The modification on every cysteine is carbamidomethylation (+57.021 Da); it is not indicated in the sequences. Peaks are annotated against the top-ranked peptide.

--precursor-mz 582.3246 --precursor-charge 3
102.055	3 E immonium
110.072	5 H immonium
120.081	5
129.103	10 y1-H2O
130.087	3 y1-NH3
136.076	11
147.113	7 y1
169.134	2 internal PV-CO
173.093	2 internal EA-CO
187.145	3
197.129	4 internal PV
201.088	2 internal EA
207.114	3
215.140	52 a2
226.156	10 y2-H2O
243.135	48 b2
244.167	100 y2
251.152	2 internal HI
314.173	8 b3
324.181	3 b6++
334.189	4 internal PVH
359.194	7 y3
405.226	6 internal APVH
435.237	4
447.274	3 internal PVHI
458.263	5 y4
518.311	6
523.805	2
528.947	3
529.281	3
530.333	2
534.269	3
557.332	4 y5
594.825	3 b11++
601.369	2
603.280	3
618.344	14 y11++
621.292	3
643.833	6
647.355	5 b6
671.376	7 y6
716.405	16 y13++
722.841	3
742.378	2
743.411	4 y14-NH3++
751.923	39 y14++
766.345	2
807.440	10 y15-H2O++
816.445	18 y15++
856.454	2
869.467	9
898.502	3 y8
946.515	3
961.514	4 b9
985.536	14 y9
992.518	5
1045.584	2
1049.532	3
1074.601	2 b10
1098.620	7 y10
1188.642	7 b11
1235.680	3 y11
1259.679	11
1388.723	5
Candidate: IEAPVHISNLNVVDPK
Certainty: 0.99
Runners-up: none
Modified residues: none
Chemical formula: C78H129N21O24
Calculated monoisotopic mass: 1743.9519 Da
Mass error: +0.0 ppm
Share of listed intensity explained: 81%
Bond coverage: 14 of 15
Stretches of unproven order: P4-V5

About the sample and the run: The protein sample was treated with trypsin for digestion. These are HCD spectra acquired on Orbitrap Fusion Lumos.